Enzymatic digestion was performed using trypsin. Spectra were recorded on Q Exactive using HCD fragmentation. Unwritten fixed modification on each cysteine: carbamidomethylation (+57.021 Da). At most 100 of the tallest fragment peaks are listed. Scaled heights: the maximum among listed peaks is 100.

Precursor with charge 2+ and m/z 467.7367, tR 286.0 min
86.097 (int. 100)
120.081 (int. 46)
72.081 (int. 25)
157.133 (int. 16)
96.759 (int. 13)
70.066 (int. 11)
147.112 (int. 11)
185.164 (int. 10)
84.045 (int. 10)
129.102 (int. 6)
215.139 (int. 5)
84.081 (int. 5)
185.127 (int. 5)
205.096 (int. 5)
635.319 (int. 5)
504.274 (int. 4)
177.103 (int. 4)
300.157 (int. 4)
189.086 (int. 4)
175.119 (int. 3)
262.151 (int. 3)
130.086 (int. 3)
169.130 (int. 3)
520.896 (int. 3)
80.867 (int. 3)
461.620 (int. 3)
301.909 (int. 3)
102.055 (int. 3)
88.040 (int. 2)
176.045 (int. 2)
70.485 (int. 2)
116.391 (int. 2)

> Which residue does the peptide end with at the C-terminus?
That is arginine (R).

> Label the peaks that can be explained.
| m/z | ion |
|---|---|
| 175.119 | y1 +R |
| 262.151 | y2 +S |
| 504.274 | y4 +IE |
| 635.319 | y5 +M |
| 185.127 | b2 +LA |
| 300.157 | b3 +D |
| 157.133 | a2 |
| 84.045 | E-18 immonium |
| 86.097 | L/I immonium |
| 88.040 | D immonium |
| 102.055 | E immonium |

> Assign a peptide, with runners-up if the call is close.
LADMIESR, 99%

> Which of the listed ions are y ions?
y1, y2, y4 and y5.

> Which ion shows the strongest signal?
m/z: 86.097 | Ion: L/I immonium | Description: the immonium ion of leucine or isoleucine

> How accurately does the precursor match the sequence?
By calculation the m/z is 467.7368, which means an error of -0.1 ppm.